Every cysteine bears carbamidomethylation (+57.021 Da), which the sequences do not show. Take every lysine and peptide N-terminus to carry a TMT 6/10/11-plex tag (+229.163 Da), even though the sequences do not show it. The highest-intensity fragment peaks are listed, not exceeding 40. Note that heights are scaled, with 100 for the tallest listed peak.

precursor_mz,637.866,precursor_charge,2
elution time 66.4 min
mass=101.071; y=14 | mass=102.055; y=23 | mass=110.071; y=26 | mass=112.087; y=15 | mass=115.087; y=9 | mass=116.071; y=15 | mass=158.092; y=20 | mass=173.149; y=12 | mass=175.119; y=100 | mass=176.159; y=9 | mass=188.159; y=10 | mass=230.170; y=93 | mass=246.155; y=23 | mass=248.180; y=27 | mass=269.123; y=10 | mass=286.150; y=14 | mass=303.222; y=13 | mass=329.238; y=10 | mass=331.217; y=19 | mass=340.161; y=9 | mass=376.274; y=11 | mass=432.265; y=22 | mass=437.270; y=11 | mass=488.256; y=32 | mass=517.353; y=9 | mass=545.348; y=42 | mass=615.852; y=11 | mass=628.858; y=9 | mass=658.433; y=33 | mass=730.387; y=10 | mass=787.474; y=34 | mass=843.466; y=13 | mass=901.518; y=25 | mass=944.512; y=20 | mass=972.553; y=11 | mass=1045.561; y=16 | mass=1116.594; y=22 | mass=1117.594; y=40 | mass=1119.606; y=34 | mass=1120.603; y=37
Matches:
#1 TTLLENAQR (high)
PTMs: only the fixed ones
Bonds covered: 8 of 8
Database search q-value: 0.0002
From protein: Complement C1s-1 subcomponent (C1s1, Q8CG14)
Location: 494-502
Species: Mus musculus
Precursor neutral mass: 1273.717 Da
Annotation:
175.119: y1
230.170: tag ion
545.348: b3
787.474: b5
658.433: b4
488.256: y4
901.518: b6
102.055: immonium E
432.265: b2
158.092: y1-NH3
944.512: y8
331.217: b1
112.087: immonium R-NH3
286.150: y2-NH3
101.071: immonium Q
303.222: a1
843.466: y7
972.553: b7
730.387: y6
628.858: precursor-H2O++
517.353: a3

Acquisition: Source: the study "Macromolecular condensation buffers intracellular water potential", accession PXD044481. The sample comes from Mus musculus. Experimental condition: material: primary lung fibroblasts; tmt channels: control, hypoosmotic, hyperosmotic, low temperature, high temperature (duplicates) mixed in one run. Peptides were generated by digestion with trypsin. Spectra from Q Exactive, fragmentation method HCD.